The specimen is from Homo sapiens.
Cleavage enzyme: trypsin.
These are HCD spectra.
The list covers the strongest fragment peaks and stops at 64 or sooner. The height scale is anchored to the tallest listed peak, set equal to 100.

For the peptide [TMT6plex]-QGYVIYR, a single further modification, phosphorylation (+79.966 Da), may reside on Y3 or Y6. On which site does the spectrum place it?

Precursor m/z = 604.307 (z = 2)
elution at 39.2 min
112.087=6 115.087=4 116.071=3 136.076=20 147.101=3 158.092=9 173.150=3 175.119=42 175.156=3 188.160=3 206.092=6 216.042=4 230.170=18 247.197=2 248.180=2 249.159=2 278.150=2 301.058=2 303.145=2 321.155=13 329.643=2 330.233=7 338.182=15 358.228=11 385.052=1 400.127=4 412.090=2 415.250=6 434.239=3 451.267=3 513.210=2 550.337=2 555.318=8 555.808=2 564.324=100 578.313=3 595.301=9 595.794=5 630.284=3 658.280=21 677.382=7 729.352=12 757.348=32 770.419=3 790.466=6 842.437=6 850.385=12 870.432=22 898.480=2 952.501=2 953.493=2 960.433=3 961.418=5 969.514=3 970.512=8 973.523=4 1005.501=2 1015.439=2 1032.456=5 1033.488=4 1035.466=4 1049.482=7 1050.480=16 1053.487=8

Looking at b3 at 658.280, b4 at 757.348 and b5 at 870.432, the match is with Y3, not with Y6. Assigned site Y3: [TMT6plex]-QGY[Phospho]VIYR.

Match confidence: confident
Peak annotations: 112.087 Imm-R-NH3, 136.076 Imm-Y, 158.092 y1-NH3, 175.119 y1, 216.042 Imm-Y(ph), 230.170 cleaved tag, 301.058 internal GY[Phospho], 321.155 y2-NH3, 330.233 a1, 338.182 y2, 358.228 b1, 400.127 internal GY[Phospho]V, 415.250 b2, 434.239 y3-NH3, 451.267 y3, 513.210 internal GY[Phospho]VI, 550.337 y4, 555.318 precursor-H3PO4^2, 595.301 precursor-H2O^2, 595.794 precursor-NH3^2, 630.284 a3, 658.280 b3, 729.352 a4, 757.348 b4, 842.437 a5, 850.385 y6, 870.432 b5, 1005.501 a6, 1033.488 b6